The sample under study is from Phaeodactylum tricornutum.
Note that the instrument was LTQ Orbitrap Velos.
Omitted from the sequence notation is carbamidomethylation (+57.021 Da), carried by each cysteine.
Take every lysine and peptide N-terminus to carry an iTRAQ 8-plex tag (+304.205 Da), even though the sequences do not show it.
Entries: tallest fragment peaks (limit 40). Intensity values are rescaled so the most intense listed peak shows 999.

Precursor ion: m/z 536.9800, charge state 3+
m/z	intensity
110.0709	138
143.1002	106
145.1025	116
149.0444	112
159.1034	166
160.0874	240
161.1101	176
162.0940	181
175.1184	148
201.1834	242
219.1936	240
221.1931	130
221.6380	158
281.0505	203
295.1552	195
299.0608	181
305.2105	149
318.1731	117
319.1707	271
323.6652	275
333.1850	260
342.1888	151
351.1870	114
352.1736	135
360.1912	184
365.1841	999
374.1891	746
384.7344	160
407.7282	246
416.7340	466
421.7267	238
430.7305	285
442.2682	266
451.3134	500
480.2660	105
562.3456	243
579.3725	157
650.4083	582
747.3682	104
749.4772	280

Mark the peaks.
y1 (451.31), y2 (579.37), y3 (650.41), y4 (749.48), b1 (442.27), b1++ (221.64), b2++ (295.16), b3++ (323.67), b4 (747.37), b4++ (374.19), b5++ (430.73), b6++ (480.27), y2-NH3 (562.35), b4-H2O++ (365.18), b5-H2O++ (421.73), H immonium (110.07), whole tag (305.21)

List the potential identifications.
HM(ox)GTIVAQK
Match probability: 99%

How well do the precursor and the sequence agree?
-6.0 ppm, based on a calculated m/z of 536.9832.

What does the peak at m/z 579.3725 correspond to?
At m/z 579.3725: y2, corresponding to the last 2 residues (QK), charge 1+.

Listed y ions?
y1, y2, y3 and y4.

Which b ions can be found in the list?
b1, b2, b3, b4, b5 and b6.